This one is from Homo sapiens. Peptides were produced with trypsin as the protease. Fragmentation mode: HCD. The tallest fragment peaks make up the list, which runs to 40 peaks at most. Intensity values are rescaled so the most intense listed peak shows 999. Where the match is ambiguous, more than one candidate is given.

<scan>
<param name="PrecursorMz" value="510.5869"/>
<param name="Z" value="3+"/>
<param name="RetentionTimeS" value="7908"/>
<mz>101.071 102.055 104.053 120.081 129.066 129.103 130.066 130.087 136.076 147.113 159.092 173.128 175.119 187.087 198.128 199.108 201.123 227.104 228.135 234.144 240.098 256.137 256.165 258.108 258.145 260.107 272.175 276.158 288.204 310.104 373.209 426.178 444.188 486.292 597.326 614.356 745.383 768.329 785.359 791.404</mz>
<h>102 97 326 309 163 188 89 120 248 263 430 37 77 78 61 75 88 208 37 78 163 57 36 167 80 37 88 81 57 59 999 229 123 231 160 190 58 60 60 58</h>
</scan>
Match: EQWLNNMQIPEK (99%)
Elemental formula: C67H104N18O21S
Monoisotopic mass: 1528.7344 Da
Mass error: +2.9 ppm
Share of listed intensity explained: 73%
Bonds covered: 8 of 11
From protein: Spectrin beta chain, non-erythrocytic 1 (SPTBN1, Q01082)
Protein positions: 869-880
Species: Homo sapiens
Precursor neutral mass: 1528.739 Da
Residues the ladder does not order: E1-Q2, L4-N6
Annotated peaks: y1 = 147.113 | y2 = 276.158 | y3 = 373.209 | y4 = 486.292 | y5 = 614.356 | b2 = 258.108 | b3 = 444.188 | b6 = 785.359 | y1-18 = 129.103 | y1-17 = 130.087 | y2-18 = 258.145 | y5-17 = 597.326 | b2-18 = 240.098 | b3-18 = 426.178 | b6-17 = 768.329 | a1 = 102.055 | internal PE-28 = 199.108 | internal PE = 227.104 | internal LN = 228.135 | internal MQ = 260.107 | Q immonium = 101.071 | M immonium = 104.053 | W immonium = 159.092